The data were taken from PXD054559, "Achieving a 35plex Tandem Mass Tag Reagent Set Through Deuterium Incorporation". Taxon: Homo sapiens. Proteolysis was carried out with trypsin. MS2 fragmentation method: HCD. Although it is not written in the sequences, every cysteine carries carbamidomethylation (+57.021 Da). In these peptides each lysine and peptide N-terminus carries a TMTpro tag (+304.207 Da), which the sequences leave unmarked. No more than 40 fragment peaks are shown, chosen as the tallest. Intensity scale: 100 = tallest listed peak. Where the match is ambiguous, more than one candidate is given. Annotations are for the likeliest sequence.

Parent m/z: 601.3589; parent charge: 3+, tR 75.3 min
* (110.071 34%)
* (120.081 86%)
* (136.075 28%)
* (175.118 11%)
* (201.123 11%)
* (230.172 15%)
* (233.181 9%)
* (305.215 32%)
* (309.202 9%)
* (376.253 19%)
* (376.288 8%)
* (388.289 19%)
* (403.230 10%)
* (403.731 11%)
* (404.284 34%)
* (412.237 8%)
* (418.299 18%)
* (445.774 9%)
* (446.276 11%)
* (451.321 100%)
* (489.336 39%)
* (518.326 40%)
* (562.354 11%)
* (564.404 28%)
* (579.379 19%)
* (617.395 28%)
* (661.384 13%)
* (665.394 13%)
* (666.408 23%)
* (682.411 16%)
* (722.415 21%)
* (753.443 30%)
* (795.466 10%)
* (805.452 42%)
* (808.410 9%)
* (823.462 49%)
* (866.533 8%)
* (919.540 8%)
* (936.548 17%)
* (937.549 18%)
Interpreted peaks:
ion	m/z
immonium F	120.081
int. LS	201.123
cleaved tag	305.215
a1	376.288
b1	404.284
y1	451.321
b2	518.326
y2-NH3	562.354
y2	579.379
b3	665.394
y3	666.408
b4	722.415
y4	753.443
a5	795.466
b5-H2O	805.452
b5	823.462
y5	866.533
b6	936.548
b6 isotope	937.549
Peptide: VNFGTLLSSQK
Conf.: 99%
Could also be: none in contention
PTMs: only the fixed ones | Precursor error: -2.6 ppm | Intensity explained: 62% | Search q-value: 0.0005 | From protein: Separin (ESPL1, Q14674) | Residues: 7-17 | Precursor neutral mass: 1801.055 Da | Residues the ladder does not order: none